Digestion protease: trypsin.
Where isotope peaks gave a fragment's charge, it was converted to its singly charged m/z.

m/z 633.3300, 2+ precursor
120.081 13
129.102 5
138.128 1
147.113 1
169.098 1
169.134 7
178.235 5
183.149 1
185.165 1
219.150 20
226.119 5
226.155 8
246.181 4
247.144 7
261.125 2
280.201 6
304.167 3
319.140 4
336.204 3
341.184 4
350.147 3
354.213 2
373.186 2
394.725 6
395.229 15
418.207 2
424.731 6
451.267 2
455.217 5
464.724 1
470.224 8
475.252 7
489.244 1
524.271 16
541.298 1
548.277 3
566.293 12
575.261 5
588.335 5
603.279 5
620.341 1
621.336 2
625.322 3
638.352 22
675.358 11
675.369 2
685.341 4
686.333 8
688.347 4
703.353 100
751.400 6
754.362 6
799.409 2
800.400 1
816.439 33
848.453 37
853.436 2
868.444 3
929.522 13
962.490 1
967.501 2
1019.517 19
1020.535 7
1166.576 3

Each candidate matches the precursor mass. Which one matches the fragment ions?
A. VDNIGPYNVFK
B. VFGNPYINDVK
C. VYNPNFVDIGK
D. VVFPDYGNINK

B (VFGNPYINDVK).

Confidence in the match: almost certain
Ions assigned: 147.113 (y1), 246.181 (y2), 475.252 (y4), 588.335 (y5), 751.400 (y6), 848.453 (y7), 424.731 (y7++), 962.490 (y8), 1019.517 (y9), 1166.576 (y10), 247.144 (b2), 304.167 (b3), 418.207 (b4), 129.102 (y1-H2O), 219.150 (a2), 319.140 (int FGN), 603.279 (int PYIND), 120.081 (imm. F)